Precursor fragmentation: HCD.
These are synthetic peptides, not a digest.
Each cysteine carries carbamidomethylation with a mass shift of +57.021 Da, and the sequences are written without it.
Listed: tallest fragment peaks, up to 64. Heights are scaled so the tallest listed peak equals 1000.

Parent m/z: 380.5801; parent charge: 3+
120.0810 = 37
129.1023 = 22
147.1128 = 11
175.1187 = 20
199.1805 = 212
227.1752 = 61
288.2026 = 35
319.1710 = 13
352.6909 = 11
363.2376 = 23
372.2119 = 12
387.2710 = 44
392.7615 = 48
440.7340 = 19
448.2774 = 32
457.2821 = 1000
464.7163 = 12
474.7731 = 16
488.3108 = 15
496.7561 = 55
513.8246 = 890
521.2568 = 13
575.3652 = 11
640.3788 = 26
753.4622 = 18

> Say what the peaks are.
175.12 -> y1, 288.20 -> y2, 387.27 -> y3, 392.76 -> y7 2+, 457.28 -> y8 2+, 513.82 -> y9 2+, 227.18 -> b2, 640.38 -> b6, 753.46 -> b7, 448.28 -> y8-H2O 2+, 199.18 -> a2

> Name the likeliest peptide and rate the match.
LLERAGLVLR 0.99

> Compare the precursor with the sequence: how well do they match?
Expected m/z 380.5802; deviation -0.1 ppm.

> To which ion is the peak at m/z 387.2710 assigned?
That peak, m/z 387.2710, is y3: the last 3 residues (VLR), charge 1+.

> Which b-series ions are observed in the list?
b2, b6 and b7.